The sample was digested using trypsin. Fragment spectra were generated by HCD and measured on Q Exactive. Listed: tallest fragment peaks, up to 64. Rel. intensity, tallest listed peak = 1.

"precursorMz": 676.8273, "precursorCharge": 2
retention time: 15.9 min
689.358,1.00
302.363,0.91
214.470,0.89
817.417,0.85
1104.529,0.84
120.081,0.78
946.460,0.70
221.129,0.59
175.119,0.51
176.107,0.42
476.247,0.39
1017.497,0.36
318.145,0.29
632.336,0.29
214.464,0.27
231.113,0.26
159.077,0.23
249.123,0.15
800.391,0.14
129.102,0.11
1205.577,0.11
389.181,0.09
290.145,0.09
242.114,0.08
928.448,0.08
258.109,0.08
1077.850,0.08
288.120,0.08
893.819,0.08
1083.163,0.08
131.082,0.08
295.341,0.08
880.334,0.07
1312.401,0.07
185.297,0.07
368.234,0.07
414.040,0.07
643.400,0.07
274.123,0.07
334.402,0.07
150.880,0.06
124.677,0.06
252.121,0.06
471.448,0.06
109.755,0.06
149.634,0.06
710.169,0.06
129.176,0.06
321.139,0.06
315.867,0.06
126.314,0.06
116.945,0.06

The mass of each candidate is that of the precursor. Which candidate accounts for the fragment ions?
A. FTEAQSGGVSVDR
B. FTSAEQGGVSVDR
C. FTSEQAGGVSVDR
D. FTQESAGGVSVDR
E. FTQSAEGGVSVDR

Answer: B

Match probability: 99%
Assignments: [(120.08, "imm(F)"), (131.08, "int SA-CO"), (159.08, "int SA"), (175.12, "y1"), (221.13, "a2"), (231.11, "b2-H2O"), (249.12, "b2"), (258.11, "int EQ"), (288.12, "int SAE"), (290.15, "y2"), (318.15, "b3-H2O"), (389.18, "b4-H2O"), (476.25, "y4"), (632.34, "y6"), (689.36, "y7"), (800.39, "y8-NH3"), (817.42, "y8"), (928.45, "y9-H2O"), (946.46, "y9"), (1017.50, "y10"), (1104.53, "y11"), (1205.58, "y12")]